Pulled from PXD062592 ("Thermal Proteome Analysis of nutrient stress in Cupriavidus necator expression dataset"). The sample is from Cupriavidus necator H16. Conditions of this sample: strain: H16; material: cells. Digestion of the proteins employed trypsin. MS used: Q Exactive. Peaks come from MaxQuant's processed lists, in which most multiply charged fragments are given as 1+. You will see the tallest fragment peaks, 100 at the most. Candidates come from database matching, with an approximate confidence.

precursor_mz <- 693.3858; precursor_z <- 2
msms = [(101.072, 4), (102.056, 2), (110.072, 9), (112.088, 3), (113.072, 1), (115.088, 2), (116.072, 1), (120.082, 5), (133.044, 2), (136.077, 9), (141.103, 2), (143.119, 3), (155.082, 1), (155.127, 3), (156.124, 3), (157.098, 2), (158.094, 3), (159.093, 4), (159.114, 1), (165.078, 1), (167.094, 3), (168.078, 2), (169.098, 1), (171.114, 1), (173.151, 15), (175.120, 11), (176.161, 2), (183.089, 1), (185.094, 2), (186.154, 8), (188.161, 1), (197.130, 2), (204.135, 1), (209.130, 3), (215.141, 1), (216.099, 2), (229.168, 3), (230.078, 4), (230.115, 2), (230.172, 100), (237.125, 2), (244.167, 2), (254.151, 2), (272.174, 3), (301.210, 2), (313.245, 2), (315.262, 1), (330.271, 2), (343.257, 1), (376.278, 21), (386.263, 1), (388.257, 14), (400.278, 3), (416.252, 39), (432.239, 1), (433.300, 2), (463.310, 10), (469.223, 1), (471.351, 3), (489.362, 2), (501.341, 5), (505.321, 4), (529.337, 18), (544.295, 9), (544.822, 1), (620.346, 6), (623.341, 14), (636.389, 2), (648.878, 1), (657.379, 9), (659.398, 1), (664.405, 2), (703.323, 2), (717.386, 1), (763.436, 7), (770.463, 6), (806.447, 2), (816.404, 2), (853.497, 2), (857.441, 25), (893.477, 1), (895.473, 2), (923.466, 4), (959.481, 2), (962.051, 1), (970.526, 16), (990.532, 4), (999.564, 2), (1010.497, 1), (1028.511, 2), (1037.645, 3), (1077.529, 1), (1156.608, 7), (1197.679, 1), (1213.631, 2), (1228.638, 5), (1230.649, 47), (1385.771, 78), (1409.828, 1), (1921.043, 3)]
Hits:
#1 (+229.16)-WIYAC(+57.02)SK(+229.16) (strong)
PTMs: a TMT 6/10/11-plex tag on the N-terminus, carbamidomethylation on C5 and a TMT 6/10/11-plex tag on K7; Theoretical neutral mass: 1384.7579 Da; Intensity explained: 57%; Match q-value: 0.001
What each peak is: 230.172 is whole tag | 1385.771 is precursor | 416.252 is b1 | 857.441 is y5 | 376.278 is y1 | 529.337 is b2 | 970.526 is y6 | 623.341 is y3 | 388.257 is a1 | 463.310 is y2 | 136.077 is Y immonium | 763.436 is b4 | 501.341 is a2 | 923.466 is b5 | 159.093 is W immonium | 664.405 is a3 | 895.473 is a5 | 133.044 is C(cam) immonium | 1010.497 is b6